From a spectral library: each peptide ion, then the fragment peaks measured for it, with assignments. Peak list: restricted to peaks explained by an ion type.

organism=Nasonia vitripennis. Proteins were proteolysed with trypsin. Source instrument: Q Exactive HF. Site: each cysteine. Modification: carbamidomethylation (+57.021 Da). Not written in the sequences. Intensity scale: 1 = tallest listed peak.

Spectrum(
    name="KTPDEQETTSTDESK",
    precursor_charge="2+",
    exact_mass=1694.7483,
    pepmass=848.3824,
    MZ=np.array([129.102, 213.088, 230.149, 234.144, 345.175, 666.287, 733.811, 784.332, 839.378, 839.869, 868.390, 997.427, 1254.521, 1466.599]),
    h=np.array([0.81, 0.13, 0.13, 0.35, 0.14, 0.12, 1.00, 0.14, 0.21, 0.48, 0.18, 0.16, 0.18, 0.65]),
    ann=["y1-H2O", "int(PD)", "b2", "y2", "y3-H2O", "y6", "y13++", "y14++", "prec-H2O++", "prec-NH3++", "y8", "y9", "y11", "y13"]
)
Conf.: confident

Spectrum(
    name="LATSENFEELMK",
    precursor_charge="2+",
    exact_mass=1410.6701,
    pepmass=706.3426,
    MZ=np.array([102.056, 120.081, 129.102, 130.087, 147.113, 157.134, 161.092, 171.077, 173.093, 185.129, 189.087, 217.082, 268.165, 278.153, 286.176, 355.199, 391.237, 502.265, 520.278, 555.245, 605.277, 640.795, 649.327, 697.335, 796.394, 893.399, 910.436, 1021.459, 1039.477, 1126.511, 1227.558, 1298.599]),
    h=np.array([0.15, 0.21, 0.55, 0.24, 0.43, 0.93, 0.22, 0.19, 0.15, 1.00, 0.22, 0.10, 0.08, 0.25, 0.22, 0.10, 0.26, 0.07, 0.24, 0.08, 0.10, 0.19, 0.31, 0.10, 0.29, 0.08, 0.58, 0.08, 0.39, 0.57, 0.58, 0.17]),
    ann=["imm E", "imm F", "y1-H2O", "y1-NH3", "y1", "a2", "int(TS-CO)", "int(TS-H2O)", "int(AT)", "b2", "int(TS)", "int(SE)", "b3-H2O", "y2", "b3", "b4-H2O", "y3", "y4-H2O", "y4", "y9-NH3++", "y10-H2O++", "y11-H2O++", "y5", "prec-H2O++", "y6", "y7-NH3", "y7", "b9", "y8", "y9", "y10", "y11"]
)
Conf.: confident